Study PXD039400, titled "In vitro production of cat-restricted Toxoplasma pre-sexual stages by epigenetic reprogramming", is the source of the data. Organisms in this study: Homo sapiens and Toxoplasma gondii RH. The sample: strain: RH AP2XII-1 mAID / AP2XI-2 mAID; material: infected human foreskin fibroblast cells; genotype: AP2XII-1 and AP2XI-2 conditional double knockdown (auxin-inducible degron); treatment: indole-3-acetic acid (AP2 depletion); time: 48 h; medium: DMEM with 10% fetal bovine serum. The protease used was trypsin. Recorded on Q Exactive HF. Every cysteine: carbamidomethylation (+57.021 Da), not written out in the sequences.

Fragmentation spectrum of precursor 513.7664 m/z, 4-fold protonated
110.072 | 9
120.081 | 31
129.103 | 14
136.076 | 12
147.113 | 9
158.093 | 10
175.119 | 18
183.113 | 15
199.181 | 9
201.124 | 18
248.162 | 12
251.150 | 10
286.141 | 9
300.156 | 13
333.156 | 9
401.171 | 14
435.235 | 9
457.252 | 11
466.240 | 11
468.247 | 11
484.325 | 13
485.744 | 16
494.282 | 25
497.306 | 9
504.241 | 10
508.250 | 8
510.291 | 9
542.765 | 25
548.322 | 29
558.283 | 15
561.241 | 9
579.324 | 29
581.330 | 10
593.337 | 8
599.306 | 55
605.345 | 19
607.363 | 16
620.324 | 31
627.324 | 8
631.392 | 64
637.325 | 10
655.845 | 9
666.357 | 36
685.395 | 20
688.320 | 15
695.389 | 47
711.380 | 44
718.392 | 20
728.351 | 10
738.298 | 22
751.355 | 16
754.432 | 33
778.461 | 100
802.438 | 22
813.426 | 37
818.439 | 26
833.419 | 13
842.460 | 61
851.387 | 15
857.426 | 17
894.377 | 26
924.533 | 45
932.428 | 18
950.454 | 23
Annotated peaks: 599.306 -> y11^2+, 542.765 -> y10^2+, 718.392 -> y6, 201.124 -> a2, 485.744 -> y8^2+, 129.103 -> y1-H2O, 401.171 -> b4, 833.419 -> y7, 248.162 -> y2, 136.076 -> immonium Y, 581.330 -> y5, 655.845 -> y12^2+, 147.113 -> y1, 110.072 -> immonium H, 510.291 -> y4
Proposed peptides:
1) EVDGIDLILGGHDHAYVTK	0.99
PTMs: none; Monoisotopic mass: 2051.0324 Da; Precursor mass error: +2.0 ppm; Explained intensity: 18%; Cleavages seen: 11 of 18; Protein: 5'-nucleotidase, C-terminal domain-containing protein (BN1205_037480, B6KST4); Organism: Toxoplasma gondii; Precursor neutral mass: 2051.036 Da